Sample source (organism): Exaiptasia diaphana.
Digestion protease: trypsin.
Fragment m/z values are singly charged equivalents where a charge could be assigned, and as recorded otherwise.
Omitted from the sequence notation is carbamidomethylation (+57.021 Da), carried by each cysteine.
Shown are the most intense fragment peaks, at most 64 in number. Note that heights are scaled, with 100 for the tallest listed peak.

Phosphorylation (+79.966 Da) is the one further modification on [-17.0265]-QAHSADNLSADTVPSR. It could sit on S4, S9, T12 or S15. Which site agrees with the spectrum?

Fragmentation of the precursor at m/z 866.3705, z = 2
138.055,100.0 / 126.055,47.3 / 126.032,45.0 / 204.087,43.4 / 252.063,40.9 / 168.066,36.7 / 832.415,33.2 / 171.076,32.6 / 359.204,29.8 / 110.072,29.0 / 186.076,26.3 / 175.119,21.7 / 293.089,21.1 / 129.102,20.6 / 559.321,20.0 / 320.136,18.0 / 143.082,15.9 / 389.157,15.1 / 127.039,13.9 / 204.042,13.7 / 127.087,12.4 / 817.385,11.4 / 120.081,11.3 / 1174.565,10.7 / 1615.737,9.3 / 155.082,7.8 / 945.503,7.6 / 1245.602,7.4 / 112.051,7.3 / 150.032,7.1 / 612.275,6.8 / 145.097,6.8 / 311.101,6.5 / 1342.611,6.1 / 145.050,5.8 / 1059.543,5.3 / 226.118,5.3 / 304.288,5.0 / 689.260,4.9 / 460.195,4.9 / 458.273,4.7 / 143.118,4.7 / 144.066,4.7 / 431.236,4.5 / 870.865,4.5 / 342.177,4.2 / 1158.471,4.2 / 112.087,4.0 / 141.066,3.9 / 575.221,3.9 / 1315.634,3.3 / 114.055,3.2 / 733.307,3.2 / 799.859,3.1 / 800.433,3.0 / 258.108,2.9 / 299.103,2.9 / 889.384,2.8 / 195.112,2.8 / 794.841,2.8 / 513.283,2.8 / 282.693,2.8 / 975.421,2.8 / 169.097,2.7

On the basis of y8 at 832.415, y9 at 945.503 and y11 at 1174.565, the site that fits is S4, not S9. y5 at 559.321, y8 at 832.415 and y11 at 1174.565 can be explained by S4 but not by T12. A fit to y3 at 359.204, y5 at 559.321 and y8 at 832.415 is obtained with S4 and not with S15. So it is S4: [-17.0265]-QAHS[+79.9663]ADNLSADTVPSR.

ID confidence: very strong
Ions assigned: y1 at 175.119 | y3 at 359.204 | y4 at 458.273 | y5 at 559.321 | y8 at 832.415 | y9 at 945.503 | y10 at 1059.543 | y11 at 1174.565 | y12 at 1245.602 | b3 at 320.136 | y3-NH3 at 342.177 | b4-H3PO4 at 389.157 | b5-H3PO4 at 460.195 | b6-H3PO4 at 575.221 | b7-H3PO4 at 689.260 | b9-H3PO4 at 889.384 | a2 at 155.082 | precursor-H3PO4^2 at 817.385 | imm(H) at 110.072 | imm(R-NH3) at 112.087